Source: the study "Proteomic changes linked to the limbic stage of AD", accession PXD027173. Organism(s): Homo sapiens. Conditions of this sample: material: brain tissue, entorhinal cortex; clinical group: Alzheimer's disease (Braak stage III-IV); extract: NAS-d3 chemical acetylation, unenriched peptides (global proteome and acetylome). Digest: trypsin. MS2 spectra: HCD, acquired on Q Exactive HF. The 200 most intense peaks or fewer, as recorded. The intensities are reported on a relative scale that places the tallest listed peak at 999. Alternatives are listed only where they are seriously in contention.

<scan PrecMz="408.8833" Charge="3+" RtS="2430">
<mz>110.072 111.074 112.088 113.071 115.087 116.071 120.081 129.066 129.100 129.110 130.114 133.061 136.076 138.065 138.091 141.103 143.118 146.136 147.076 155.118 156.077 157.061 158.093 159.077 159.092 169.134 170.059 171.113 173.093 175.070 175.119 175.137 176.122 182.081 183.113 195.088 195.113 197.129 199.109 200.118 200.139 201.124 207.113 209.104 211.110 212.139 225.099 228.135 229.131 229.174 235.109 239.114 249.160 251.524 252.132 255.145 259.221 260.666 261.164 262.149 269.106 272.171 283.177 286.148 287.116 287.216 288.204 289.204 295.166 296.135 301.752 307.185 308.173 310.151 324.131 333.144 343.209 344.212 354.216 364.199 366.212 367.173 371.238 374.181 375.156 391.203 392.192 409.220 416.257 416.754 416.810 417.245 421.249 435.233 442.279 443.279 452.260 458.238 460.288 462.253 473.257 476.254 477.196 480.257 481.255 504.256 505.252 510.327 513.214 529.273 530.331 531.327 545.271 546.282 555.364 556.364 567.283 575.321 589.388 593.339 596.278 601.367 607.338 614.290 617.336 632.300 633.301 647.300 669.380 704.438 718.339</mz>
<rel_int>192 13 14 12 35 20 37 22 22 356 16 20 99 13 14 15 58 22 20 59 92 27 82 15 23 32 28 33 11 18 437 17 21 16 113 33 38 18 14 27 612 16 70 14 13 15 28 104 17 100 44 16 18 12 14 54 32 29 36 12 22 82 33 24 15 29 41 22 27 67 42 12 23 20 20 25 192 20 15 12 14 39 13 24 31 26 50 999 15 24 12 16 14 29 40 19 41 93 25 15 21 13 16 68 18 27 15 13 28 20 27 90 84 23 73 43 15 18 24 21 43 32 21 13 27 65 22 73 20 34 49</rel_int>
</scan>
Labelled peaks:
m/z 175.12: y1 +R
m/z 272.17: y2 +P
m/z 343.21: y3 +A
m/z 458.24: y4 +D
m/z 545.27: y5 +S
m/z 632.30: y6 +S
m/z 173.09: b2 +AT
m/z 310.15: b3 +H
m/z 367.17: b4 +G
m/z 480.26: b5 +L
m/z 593.34: b6 +L
m/z 158.09: y1-NH3
m/z 255.15: y2-NH3
m/z 614.29: y6-H2O
m/z 452.26: a5
m/z 296.14: internal THG
m/z 308.17: internal HGL
m/z 409.22: internal THGL
m/z 110.07: immonium H
m/z 112.09: immonium R-NH3
m/z 111.07: immonium H+i
m/z 176.12: y1+i
m/z 344.21: y3+i
m/z 481.26: b5+i
m/z 633.30: y6+i
Match: ATHGLLSSDAPR
Assignment confidence: 99%
Mods: none | Molecular formula: C51H85N17O18 | Calculated mass: 1223.6258 Da | Precursor error: +1.8 ppm | Share of listed intensity explained: 40% | Bonds covered: 10 of 11 | Protein: Phosphoribosyl pyrophosphate synthase-associated protein 2 (PRPSAP2, O60256) | Termini: one end was not made by the enzyme | Residues the ladder does not order: A1-T2